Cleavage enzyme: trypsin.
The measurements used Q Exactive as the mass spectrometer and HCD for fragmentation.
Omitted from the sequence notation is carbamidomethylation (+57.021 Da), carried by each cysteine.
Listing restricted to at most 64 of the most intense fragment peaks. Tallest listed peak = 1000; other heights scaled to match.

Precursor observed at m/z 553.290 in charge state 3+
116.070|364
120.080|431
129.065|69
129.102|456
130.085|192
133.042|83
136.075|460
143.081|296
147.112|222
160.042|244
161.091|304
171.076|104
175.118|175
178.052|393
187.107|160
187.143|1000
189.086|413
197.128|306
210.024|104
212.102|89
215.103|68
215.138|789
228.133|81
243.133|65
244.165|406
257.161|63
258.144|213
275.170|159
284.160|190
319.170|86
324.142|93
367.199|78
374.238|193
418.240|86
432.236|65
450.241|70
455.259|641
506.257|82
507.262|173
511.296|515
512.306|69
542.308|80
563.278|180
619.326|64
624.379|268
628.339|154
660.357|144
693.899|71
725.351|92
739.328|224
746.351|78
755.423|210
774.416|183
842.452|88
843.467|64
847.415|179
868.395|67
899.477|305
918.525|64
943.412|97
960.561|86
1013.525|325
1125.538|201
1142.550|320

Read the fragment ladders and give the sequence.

Taking the precursor at m/z 553.290 with its charge of 3+, we get a neutral mass of 1656.848 Da.

y series, read from the C-terminus, beginning at water plus a proton (19.018):
y1 147.112: +128.094 = K
y2 275.170: +128.058 = Q
y3 374.238: +99.068 = V
y4 511.296: +137.058 = H
y5 624.379: +113.083 = L/I
y6 755.423: +131.044 = M
y7 842.452: +87.029 = S
y8 899.477: +57.025 = G
y9 1013.525: +114.048 = N
y10 1142.550: +129.025 = E
From the end of the y ladder to the whole peptide (MH+): 515.31 = residues left unassigned

The steps fix (515.31 Da)ENGSMLHVQK, where a mass stands for residues that they leave open. L is written for L/I.

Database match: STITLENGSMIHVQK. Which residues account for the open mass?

The gap of 515.31 is STITL, calculated 515.296.
Calculated mass 1656.851 Da; observed 1656.848 Da.

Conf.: firm
Peak assignments: 129.102 is y1-H2O | 130.085 is y1-NH3 | 147.112 is y1 | 161.091 is a2 | 171.076 is b2-H2O | 189.086 is b2 | 257.161 is y2-H2O | 258.144 is y2-NH3 | 275.170 is y2 | 284.160 is b3-H2O | 374.238 is y3 | 450.241 is y8++ | 507.262 is y9++ | 511.296 is y4 | 563.278 is y10-NH3++ | 619.326 is y11-H2O++ | 624.379 is y5 | 755.423 is y6 | 842.452 is y7 | 899.477 is y8 | 1013.525 is y9 | 1125.538 is y10-NH3 | 1142.550 is y10